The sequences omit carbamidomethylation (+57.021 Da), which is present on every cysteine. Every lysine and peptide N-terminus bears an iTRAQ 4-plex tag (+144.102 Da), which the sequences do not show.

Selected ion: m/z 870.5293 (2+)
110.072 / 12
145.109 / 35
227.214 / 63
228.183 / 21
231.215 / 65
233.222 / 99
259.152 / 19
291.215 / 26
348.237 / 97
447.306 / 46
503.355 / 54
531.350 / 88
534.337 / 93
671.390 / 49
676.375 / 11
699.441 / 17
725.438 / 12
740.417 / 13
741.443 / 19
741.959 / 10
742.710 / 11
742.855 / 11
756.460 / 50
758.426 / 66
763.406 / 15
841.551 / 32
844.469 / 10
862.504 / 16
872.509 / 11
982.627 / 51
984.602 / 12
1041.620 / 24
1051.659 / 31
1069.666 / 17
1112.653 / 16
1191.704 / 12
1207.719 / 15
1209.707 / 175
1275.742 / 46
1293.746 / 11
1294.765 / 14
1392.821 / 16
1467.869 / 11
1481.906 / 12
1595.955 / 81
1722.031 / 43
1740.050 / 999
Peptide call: NKPAGIISHSVGK, probability 99%
Elemental formula: C69[13C]9H134N21[15N]3O20 | Precursor error: +1.2 ppm | Explained intensity: 79% | Bond coverage: 11 of 12 | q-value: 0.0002 | Measured neutral mass: 1739.044 Da
Peak annotations: 110.072: imm(H); 145.109: tag ion; 259.152: b1; 291.215: y1; 348.237: y2; 447.306: y3; 503.355: a2; 531.350: b2; 534.337: y4; 671.390: y5; 699.441: b4; 740.417: y6-18; 756.460: b5; 758.426: y6; 982.627: b7; 984.602: y8; 1041.620: y9; 1051.659: b8-18; 1069.666: b8; 1112.653: y10; 1191.704: y11-18; 1209.707: y11; 1275.742: b10-18; 1293.746: b10; 1392.821: b11; 1481.906: y12; 1740.050: parent

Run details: Taxon: Neisseria gonorrhoeae. Conditions of this sample: material: cells; medium: GC agar; time: 20 h growth; extract: whole-cell lysate, tryptic peptides; itraq channels: reference strain ATCC 49226 (114) and three cephalosporin-resistant clinical isolates (115, 116, 117). enzyme=trypsin. Data were collected on Q Exactive.